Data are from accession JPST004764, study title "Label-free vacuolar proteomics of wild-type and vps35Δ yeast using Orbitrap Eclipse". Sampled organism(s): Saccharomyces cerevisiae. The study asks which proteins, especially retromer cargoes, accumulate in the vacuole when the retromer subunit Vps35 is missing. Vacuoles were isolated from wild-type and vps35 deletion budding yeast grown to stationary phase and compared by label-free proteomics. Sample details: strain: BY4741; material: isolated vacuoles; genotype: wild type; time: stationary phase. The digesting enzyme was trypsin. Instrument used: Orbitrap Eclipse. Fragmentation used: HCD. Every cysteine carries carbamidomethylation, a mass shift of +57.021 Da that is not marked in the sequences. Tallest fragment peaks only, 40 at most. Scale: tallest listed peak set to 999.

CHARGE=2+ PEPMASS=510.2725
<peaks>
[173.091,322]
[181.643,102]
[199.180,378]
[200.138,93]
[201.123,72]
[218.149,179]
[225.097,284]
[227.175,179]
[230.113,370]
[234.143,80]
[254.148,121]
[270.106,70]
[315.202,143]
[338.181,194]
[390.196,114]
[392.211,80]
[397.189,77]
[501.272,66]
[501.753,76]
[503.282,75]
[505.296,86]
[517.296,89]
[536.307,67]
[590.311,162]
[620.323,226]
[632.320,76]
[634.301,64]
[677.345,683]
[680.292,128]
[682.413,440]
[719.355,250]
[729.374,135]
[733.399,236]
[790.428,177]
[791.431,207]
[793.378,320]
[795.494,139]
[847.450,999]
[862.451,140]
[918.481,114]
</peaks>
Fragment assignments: 218.149 is y2 | 390.196 is y4 | 503.282 is y5 | 590.311 is y6 | 677.345 is y7 | 790.428 is y8 | 847.450 is y9 | 918.481 is y10 | 173.091 is b2 | 230.113 is b3 | 200.138 is y2-H2O | 201.123 is y2-NH3 | 501.753 is precursor-NH3++
Possible peptides:
  TAGLSSLGDAK (confident)
Mods: none
Calculated monoisotopic mass: 1018.5295 Da
Precursor mass error: +0.9 ppm
Bond coverage: 8 of 10
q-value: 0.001
Species: Saccharomyces cerevisiae
Precursor neutral mass: 1018.530 Da
Order taken from the database: G8-D9, A10-K11